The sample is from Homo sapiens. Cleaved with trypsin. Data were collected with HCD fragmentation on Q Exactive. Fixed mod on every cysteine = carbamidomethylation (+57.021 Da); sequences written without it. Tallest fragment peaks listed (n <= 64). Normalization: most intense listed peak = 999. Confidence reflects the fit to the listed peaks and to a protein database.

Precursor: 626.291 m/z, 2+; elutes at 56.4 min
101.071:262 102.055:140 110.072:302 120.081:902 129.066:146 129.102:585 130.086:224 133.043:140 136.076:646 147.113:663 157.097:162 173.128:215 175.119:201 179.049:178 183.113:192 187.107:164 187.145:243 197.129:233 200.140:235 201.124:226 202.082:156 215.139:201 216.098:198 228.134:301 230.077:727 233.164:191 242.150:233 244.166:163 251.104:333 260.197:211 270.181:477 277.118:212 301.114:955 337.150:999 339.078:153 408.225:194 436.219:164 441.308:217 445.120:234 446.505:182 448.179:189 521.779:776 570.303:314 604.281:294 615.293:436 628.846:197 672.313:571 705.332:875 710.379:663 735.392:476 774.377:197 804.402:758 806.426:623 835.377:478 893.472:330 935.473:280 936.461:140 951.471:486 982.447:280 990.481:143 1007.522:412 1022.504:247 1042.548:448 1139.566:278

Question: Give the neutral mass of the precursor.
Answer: Take the m/z, subtract 1.00728, multiply what remains by 2, and you get 1250.567 Da.

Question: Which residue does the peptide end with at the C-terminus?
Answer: Arginine (R).

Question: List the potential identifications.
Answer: NDAFVTGEWGR, 0.99

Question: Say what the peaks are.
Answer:
- y1, 175.119
- y5, 604.281
- y7, 804.402
- y8, 951.471
- y9, 1022.504
- b2, 230.077
- b3, 301.114
- b4, 448.179
- a2, 202.082
- Imm-E, 102.055
- Imm-F, 120.081

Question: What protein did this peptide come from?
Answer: Peroxiredoxin-5, mitochondrial (PRDX5, P30044), residues 129 to 139.